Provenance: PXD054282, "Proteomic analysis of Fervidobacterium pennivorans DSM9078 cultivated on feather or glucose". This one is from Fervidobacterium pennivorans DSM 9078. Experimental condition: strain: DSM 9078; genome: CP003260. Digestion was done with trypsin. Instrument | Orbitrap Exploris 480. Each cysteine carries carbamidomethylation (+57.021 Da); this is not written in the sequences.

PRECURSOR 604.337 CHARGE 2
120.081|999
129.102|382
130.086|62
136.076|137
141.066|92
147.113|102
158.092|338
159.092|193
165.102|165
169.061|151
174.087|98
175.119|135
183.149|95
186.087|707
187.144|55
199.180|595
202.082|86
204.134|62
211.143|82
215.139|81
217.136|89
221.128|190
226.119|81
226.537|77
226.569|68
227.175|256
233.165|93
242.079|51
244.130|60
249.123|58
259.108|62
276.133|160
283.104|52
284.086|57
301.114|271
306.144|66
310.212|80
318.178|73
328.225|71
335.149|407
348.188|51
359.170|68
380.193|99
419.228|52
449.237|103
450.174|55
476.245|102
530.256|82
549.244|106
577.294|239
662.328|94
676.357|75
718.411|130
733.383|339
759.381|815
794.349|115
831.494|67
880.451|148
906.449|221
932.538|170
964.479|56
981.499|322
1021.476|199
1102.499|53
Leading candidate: LITFGVTGTNGK (confidence 99%)
Modifications: none
Molecular formula: C54H90N14O17
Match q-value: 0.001
Source protein: UDP-N-acetylmuramyl-tripeptide synthetase (murE, H9UAV4)
Location: 107-118
Organism: Fervidobacterium pennivorans
Observed mass: 1206.659 Da
Fragment annotation: [(147.11, "y1"), (204.13, "y2"), (318.18, "y3"), (419.23, "y4"), (476.25, "y5"), (577.29, "y6"), (676.36, "y7"), (733.38, "y8"), (880.45, "y9"), (981.50, "y10"), (227.18, "b2"), (328.23, "b3"), (129.10, "y1-H2O"), (130.09, "y1-NH3"), (964.48, "y10-NH3"), (310.21, "b3-H2O"), (199.18, "a2"), (306.14, "internal TFG"), (120.08, "immonium F")]